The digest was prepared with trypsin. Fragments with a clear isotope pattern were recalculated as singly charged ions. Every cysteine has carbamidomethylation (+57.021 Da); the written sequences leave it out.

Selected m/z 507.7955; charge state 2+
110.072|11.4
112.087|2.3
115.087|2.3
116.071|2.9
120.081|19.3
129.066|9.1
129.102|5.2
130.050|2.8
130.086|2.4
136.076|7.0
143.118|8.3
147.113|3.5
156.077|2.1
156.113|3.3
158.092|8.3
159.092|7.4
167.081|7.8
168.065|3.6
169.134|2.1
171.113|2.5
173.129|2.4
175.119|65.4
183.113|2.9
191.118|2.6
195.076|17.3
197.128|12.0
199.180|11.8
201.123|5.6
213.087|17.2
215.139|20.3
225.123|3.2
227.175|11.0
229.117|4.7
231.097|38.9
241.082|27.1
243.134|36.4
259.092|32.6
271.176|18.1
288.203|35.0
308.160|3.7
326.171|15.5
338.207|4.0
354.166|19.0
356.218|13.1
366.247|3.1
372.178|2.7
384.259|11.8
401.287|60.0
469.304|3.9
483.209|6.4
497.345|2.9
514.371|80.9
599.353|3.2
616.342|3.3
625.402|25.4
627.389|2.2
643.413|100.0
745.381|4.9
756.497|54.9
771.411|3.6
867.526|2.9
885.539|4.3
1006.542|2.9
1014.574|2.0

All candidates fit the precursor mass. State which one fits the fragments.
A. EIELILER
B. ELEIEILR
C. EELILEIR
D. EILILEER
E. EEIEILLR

Answer E: EEIEILLR. The b and y ion matches total 5 for A, 7 for B, 7 for C, 5 for D and 9 for E.

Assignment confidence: secure, 99%
Annotation: 175.119 -> y1, 288.203 -> y2, 401.287 -> y3, 514.371 -> y4, 643.413 -> y5, 756.497 -> y6, 885.539 -> y7, 259.092 -> b2, 372.178 -> b3, 158.092 -> y1-NH3, 271.176 -> y2-NH3, 384.259 -> y3-NH3, 497.345 -> y4-NH3, 625.402 -> y5-H2O, 867.526 -> y7-H2O, 241.082 -> b2-H2O, 354.166 -> b3-H2O, 483.209 -> b4-H2O, 231.097 -> a2, 199.180 -> int. IL-CO, 215.139 -> int. EI-CO, 225.123 -> int. EI-H2O, 227.175 -> int. IL, 243.134 -> int. EI, 338.207 -> int. IEI-H2O, 356.218 -> int. IEI, 469.304 -> int. IEIL, 112.087 -> Imm-R-NH3